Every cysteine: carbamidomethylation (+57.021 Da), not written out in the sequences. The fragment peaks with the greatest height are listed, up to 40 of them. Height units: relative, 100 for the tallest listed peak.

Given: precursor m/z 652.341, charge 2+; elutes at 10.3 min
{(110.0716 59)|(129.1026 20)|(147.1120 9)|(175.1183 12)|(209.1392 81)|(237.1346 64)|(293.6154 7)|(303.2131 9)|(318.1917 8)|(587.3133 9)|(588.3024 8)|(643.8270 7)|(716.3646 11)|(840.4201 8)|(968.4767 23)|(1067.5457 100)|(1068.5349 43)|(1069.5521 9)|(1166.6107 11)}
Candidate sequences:
- HVVQYTSGEKR	confident, 99%
Modified residues: none; Intensity explained: 77%; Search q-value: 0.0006; Protein: Prohormone-3 (A0A7M7LM77); Protein positions: 198-208; Protein's organism: Nasonia vitripennis; Observed mass: 1302.667 Da; Residues the ladder does not order: Y5-E9
Fragment annotation: 110.0716 = H immonium | 175.1183 = y1+ | 209.1392 = a2+ | 237.1346 = b2+ | 303.2131 = y2+ | 318.1917 = b3-H2O+ | 643.8270 = precursor-NH3++ | 840.4201 = y7+ | 968.4767 = y8+ | 1067.5457 = y9+ | 1166.6107 = y10+

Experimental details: The biological material was derived from Nasonia vitripennis. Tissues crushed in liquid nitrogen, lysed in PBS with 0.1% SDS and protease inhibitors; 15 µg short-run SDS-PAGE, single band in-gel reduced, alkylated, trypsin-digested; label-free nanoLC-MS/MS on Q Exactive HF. The digest was prepared with trypsin. What were the spectra measured on? Q Exactive HF.